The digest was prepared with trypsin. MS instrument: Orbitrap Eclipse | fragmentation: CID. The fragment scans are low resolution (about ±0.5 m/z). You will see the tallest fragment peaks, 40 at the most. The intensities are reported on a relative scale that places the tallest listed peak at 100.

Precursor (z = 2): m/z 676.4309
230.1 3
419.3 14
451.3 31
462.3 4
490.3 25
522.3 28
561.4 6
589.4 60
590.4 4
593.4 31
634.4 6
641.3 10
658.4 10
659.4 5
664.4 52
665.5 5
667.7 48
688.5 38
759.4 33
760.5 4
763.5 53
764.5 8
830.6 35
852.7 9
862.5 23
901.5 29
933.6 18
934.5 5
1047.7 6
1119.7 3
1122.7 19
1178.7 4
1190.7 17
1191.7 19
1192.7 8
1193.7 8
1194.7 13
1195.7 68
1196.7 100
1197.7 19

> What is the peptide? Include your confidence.
1) [TMTpro]-NAVVAAAK[TMTpro] 99%

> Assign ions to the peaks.
589.4: b3+
763.5: y5+
664.4: y4+
667.7: prec-H2O++
688.5: b4+
830.6: b6+
759.4: b5+
593.4: y3+
451.3: y1+
901.5: b7+
522.3: y2+
490.3: b2+
862.5: y6+
933.6: y7+
419.3: b1+
764.5: y5+ isotope
561.4: a3+
934.5: y7+ isotope
665.5: y4+ isotope
462.3: a2+
760.5: b5+ isotope
590.4: b3+ isotope

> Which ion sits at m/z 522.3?
m/z: 522.3 | Ion: y2+ | Description: the last 2 residues (AK), charge 1+

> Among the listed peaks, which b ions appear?
b1, b2, b3, b4, b5, b6 and b7.

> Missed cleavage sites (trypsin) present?
No, none.